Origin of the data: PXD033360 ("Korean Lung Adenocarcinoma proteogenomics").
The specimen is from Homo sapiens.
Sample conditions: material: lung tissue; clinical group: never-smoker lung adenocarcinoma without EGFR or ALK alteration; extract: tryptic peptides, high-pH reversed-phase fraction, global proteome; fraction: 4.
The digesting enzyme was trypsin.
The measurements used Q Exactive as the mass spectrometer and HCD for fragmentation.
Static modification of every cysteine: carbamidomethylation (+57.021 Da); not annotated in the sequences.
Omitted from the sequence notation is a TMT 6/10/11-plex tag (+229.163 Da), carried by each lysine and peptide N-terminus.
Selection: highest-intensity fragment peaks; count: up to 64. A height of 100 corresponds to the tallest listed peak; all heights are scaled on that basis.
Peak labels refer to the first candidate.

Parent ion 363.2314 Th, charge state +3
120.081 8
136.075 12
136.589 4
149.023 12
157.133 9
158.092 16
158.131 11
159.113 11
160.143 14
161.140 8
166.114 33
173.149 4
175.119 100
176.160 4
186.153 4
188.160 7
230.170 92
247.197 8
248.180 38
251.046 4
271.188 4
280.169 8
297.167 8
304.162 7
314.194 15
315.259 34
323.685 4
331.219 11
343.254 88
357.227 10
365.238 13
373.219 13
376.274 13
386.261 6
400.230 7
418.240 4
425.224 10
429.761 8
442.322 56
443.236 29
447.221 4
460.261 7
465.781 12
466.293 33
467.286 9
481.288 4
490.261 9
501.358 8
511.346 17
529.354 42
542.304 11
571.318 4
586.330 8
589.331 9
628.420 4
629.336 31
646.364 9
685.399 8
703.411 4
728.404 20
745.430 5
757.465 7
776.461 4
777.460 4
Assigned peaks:
  175.119 y1
  331.219 y2
  166.114 y2 2+
  460.261 y3
  280.169 y4 2+
  646.364 y5
  323.685 y5 2+
  745.430 y6
  373.219 y6 2+
  343.254 b1
  442.322 b2
  529.354 b3
  628.420 b4
  757.465 b5
  158.092 y1-NH3
  314.194 y2-NH3
  443.236 y3-NH3
  542.304 y4-NH3
  629.336 y5-NH3
  728.404 y6-NH3
  511.346 b3-H2O
  315.259 a1
  501.358 a3
  357.227 p-H2O 3+
  230.170 cleaved tag
Sequence: IVSVERR [secure]
Modifications: only the fixed ones | Molecular formula: C44[13C]4H87N14[15N]O13 | Calculated mass: 1086.6712 Da | Precursor error: +1.0 ppm | Matched intensity: 66% | Cleavages seen: 6 of 6 | Precursor neutral mass: 1086.672 Da | Order not fixed by the main ion series: none